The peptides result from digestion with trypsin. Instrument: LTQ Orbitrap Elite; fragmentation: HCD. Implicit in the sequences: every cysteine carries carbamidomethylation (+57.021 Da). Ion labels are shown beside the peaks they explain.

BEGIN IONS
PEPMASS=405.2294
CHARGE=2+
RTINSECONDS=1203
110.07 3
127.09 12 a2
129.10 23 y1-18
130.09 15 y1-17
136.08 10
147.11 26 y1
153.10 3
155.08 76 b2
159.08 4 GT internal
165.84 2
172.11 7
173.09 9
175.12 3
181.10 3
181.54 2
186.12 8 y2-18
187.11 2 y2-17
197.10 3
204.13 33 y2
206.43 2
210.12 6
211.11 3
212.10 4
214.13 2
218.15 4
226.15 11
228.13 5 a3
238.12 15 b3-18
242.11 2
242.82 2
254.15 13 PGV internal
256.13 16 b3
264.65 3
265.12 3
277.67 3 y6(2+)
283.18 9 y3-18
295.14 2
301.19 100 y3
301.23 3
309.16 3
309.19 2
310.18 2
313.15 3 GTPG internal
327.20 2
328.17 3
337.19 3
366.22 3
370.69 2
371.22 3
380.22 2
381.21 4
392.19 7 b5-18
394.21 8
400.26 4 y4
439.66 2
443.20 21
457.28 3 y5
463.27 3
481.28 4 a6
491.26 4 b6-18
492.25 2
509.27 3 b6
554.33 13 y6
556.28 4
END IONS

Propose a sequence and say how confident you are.
PGTPGVPGK [99%]

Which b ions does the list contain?
b2, b3 and b6.

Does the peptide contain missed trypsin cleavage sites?
No missed cleavages.

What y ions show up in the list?
y1, y2, y3, y4, y5 and y6.

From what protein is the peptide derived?
Collagen alpha-1(IV) chain (Col4a1, P02463), residues 971 to 979.